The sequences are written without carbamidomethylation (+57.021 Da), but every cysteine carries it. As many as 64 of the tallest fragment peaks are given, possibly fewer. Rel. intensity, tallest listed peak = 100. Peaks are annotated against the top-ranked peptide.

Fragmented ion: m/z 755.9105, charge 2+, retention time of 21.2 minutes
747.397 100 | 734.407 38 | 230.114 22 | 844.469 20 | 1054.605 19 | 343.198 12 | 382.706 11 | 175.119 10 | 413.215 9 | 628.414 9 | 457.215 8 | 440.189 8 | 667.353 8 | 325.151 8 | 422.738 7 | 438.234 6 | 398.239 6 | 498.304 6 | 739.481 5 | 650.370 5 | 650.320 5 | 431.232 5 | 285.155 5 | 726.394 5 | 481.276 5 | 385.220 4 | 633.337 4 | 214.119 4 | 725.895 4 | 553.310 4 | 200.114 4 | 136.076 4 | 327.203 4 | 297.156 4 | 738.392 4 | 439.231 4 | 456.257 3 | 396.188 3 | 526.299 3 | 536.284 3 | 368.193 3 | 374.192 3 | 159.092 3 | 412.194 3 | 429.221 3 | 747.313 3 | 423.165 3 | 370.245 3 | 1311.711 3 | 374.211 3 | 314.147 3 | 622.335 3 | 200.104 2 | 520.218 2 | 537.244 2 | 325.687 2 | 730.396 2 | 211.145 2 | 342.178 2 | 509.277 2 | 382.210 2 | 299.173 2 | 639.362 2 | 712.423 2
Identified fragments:
ion	m/z
y1 +R	175.119
y4 +PPS	456.257
y5 +P	553.310
y6++ +P	325.687
y7++ +P	374.211
y8 +P	844.469
y8++	422.738
y10 +PL	1054.605
y12 +QE	1311.711
b1 +[+43.0058]-R	200.114
b3 +QE	457.215
b5 +PL	667.353
b6++ +P	382.706
b7++ +P	431.232
y3-NH3	342.178
y4-NH3	439.231
y5-NH3	536.284
y6-NH3	633.337
b3-NH3	440.189
b4-NH3	537.244
b5-NH3	650.320
b6-NH3++	374.192
a3	429.221
a5	639.362
prec-NH3++	747.397
internal-PL	211.145
Rank 1: [+43.0058]-RQEPLPPPPPPSR [0.99]
Formula: C67H107N21O19
Calculated monoisotopic mass: 1509.8052 Da
Matched intensity: 54%
Protein match: Actin nucleation-promoting factor WAS (WAS, P42768)
Position in protein: 309-321
Precursor neutral mass: 1509.806 Da

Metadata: The specimen is from Homo sapiens. Sample details: clinical group: histologically normal; time: adult; material: monocytes; extract: basic reversed-phase peptide fractionation; method: basic reversed-phase fractionation, LTQ Orbitrap Elite; fraction: 25. Peptides were produced with trypsin as the protease. How were the ions fragmented? By HCD.